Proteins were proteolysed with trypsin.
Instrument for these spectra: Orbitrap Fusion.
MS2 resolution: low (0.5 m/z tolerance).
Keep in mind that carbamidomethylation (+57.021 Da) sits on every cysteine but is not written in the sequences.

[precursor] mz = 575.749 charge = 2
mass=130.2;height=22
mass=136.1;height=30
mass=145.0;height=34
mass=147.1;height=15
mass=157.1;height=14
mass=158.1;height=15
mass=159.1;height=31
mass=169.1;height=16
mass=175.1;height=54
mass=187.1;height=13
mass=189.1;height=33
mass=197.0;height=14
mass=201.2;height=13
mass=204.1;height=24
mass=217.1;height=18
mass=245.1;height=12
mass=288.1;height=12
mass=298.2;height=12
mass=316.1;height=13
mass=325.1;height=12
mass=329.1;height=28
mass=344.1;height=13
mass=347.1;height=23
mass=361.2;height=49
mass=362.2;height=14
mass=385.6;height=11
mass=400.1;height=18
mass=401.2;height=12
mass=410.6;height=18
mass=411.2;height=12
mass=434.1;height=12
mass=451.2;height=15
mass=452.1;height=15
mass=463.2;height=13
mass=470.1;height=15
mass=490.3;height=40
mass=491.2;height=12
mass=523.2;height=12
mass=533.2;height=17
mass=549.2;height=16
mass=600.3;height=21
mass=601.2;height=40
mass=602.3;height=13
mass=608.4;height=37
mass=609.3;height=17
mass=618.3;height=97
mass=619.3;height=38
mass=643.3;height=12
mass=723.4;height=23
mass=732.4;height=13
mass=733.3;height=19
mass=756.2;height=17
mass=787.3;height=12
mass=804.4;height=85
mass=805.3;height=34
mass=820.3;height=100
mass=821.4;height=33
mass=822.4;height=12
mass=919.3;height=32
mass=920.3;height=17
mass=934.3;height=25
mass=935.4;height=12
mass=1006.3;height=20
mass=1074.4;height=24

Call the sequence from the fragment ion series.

For precursor m/z 575.749 and charge 2+: neutral mass 1149.483 Da.

y series, reading in from the C-terminus, initial value water plus a proton (19.018):
y1 175.1: +156.1 = R
y2 361.2: +186.1 = W
y3 490.3: +129.1 = E
y4 618.3: +128.0 = K/Q
y5 804.4: +186.1 = W
y6 919.3: +114.9 = D
y7 1006.3: +87.0 = S
The last y ion falls 144.2 short of MH+, which corresponds to a gap, perhaps G + S

Reading the b ions from the N-terminus, with a proton (1.007) as the start:
b2 145.0: +144.0 = a gap, perhaps G + S
b4 347.1: +202.1 = a gap, perhaps A + M, or D + S, or T + T
b5 533.2: +186.1 = W

These steps get as far as <144.0>SDW(K/Q)EWR, leaving the gaps open.

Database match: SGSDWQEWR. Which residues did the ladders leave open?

- SG: calculated 144.053, observed 144.0
Whole peptide: calculated 1149.484 Da, measured 1149.483.

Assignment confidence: 99%
Annotated peaks: 145.0 [b2], 157.1 [y1-18], 158.1 [y1-17], 159.1 [W immonium], 175.1 [y1], 204.1 [a3], 329.1 [b4-18], 344.1 [y2-17], 347.1 [b4], 361.2 [y2], 362.2 [y2+i], 490.3 [y3], 491.2 [y3+i], 533.2 [b5], 600.3 [y4-18], 601.2 [y4-17], 602.3 [y4-17+i], 618.3 [y4], 619.3 [y4+i], 643.3 [b6-18], 787.3 [y5-17], 804.4 [y5], 805.3 [y5+i], 919.3 [y6], 920.3 [y6+i], 1006.3 [y7]